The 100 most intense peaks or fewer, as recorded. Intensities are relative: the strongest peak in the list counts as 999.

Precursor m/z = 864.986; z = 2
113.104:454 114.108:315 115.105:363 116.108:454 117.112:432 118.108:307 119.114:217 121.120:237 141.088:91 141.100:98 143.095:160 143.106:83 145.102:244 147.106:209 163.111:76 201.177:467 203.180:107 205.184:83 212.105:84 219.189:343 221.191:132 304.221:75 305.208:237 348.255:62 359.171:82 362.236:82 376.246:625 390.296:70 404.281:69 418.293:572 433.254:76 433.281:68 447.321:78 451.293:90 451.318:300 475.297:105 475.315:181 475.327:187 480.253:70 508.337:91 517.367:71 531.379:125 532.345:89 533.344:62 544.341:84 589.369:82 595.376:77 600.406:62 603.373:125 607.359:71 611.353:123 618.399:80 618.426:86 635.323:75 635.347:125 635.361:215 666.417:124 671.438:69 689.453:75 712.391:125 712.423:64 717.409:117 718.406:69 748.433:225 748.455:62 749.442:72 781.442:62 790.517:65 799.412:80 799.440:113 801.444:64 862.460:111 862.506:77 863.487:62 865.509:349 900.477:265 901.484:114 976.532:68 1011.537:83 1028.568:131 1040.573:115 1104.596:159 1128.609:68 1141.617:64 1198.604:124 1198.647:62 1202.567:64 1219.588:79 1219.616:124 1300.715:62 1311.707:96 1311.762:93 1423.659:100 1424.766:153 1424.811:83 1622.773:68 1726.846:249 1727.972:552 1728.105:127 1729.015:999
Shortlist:
* (+304.21)-LISATSADASGK(+304.21) - 0.99
PTMs: an iTRAQ 8-plex tag on the N-terminus and an iTRAQ 8-plex tag on K12
Calculated monoisotopic mass: 1727.9879 Da
Intensity explained: 29%
Backbone bonds with an ion: 8 of 11
Measured neutral mass: 1727.957 Da
Order not fixed by the main ion series: S3-A4, T5-A7
Peak annotations: reporter at 113.104; reporter at 114.108; reporter at 115.105; reporter at 116.108; reporter at 117.112; reporter at 118.108; reporter at 119.114; reporter at 121.120; a1 at 390.296; b1 at 418.293; y1 at 451.318; y2 at 508.337; b2 at 531.379; y3 at 595.376; b3-H2O at 600.406; y4 at 666.417; b4-H2O at 671.438; b4 at 689.453; y5 at 781.442; y10 at 1198.604; y11 at 1311.707

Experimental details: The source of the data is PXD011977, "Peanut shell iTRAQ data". Derived from Arachis hypogaea. iTRAQ-labelled peptides pooled, fractionated by high-pH (pH 9.8) reversed-phase HPLC on a Prominence system, fractions analysed on a TripleTOF 5600. The sample: run type: fraction series; material: shell; extract: high-pH reversed-phase peptide fraction; itraq channels: mixed treatment conditions. Peptides were produced with trypsin as the protease. What were the spectra measured on? TripleTOF 5600.